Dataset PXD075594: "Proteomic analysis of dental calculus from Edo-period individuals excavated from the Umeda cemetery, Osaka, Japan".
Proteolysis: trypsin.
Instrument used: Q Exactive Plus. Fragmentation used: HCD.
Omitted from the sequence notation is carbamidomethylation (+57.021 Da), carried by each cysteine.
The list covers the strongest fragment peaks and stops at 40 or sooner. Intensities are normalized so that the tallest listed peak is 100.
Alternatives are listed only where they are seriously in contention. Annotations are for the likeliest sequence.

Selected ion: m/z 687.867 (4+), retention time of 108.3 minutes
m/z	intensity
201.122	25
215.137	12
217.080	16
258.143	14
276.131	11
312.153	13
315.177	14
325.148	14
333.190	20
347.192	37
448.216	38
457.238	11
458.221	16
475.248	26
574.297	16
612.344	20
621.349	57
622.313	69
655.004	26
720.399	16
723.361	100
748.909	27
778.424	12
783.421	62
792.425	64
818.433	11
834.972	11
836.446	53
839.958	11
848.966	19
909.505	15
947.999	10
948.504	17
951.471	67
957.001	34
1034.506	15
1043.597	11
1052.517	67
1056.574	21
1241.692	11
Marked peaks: 201.122 int(SL), 215.137 int(LT), 217.080 int(TD), 258.143 y2-H2O, 276.131 int(FQ), 315.177 b3-H2O, 333.190 b3, 347.192 y3, 448.216 b4, 457.238 y4-H2O, 458.221 y4-NH3, 475.248 y4, 574.297 y10-H2O++, 612.344 b12-H2O++, 621.349 b12++, 622.313 y5, 720.399 b14++, 723.361 y6, 748.909 b15++, 783.421 b16-H2O++, 792.425 b16++, 818.433 y7-H2O, 836.446 y7, 839.958 b17-H2O++, 848.966 b17++, 947.999 b19-H2O++, 948.504 b19-H2O++ 13C, 951.471 y8, 957.001 b19++, 1034.506 y9-H2O, 1043.597 b10, 1052.517 y9, 1241.692 b12
Proposed peptide: GKFDGLAVRVPTPTGSLTDLTFQAEK (prob. 99%)
Calculated monoisotopic mass: 2747.4494 Da
Backbone bonds with an ion: 14 of 25
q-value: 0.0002